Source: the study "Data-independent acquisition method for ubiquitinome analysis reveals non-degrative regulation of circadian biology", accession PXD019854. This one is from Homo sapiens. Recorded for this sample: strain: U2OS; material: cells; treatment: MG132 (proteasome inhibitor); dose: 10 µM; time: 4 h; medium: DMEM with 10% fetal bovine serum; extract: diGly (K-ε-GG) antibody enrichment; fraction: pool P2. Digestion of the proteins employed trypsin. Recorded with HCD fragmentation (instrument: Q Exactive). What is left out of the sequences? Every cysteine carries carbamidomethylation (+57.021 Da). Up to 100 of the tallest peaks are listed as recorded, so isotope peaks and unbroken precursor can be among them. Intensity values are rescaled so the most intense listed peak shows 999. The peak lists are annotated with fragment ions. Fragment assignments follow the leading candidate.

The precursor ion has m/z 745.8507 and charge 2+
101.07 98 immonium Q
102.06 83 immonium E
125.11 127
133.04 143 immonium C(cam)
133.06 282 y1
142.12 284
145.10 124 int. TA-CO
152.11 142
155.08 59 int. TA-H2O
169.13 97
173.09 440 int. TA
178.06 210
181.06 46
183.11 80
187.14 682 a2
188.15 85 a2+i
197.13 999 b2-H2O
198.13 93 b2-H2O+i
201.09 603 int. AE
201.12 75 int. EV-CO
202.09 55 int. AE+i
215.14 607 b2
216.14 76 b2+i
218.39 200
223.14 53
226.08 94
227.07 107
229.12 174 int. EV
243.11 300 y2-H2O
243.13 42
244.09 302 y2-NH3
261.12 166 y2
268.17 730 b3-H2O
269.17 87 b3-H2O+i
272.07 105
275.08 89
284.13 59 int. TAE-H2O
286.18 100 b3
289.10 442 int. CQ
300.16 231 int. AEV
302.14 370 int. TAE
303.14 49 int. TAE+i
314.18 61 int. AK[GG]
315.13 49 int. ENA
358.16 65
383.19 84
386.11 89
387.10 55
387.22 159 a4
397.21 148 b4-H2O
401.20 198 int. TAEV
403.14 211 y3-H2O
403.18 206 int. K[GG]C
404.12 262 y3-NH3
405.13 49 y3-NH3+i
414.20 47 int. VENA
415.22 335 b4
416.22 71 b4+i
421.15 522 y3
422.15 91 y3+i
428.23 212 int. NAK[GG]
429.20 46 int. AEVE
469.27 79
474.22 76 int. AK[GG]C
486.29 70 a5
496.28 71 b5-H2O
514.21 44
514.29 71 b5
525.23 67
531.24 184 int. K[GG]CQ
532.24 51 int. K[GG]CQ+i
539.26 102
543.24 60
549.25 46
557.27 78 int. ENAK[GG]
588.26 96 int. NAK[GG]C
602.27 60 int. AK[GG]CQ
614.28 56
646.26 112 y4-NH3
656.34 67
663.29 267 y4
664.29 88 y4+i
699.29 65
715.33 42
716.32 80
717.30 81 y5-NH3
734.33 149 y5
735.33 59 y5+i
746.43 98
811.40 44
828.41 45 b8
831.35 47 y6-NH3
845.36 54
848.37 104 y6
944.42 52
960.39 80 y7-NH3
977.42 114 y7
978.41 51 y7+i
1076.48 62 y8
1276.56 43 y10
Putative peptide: LTAEVENAK[GG]CQN
Confidence: secure, 99%
Modified residues: a diglycine remnant of ubiquitin on K9 | Elemental formula: C59H99N19O24S | Precursor mass error: +2.5 ppm | Matched intensity: 81% | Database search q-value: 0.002 | Measured neutral mass: 1489.687 Da | Specificity: one end was not made by the enzyme | Order not fixed by the main ion series: L1-T2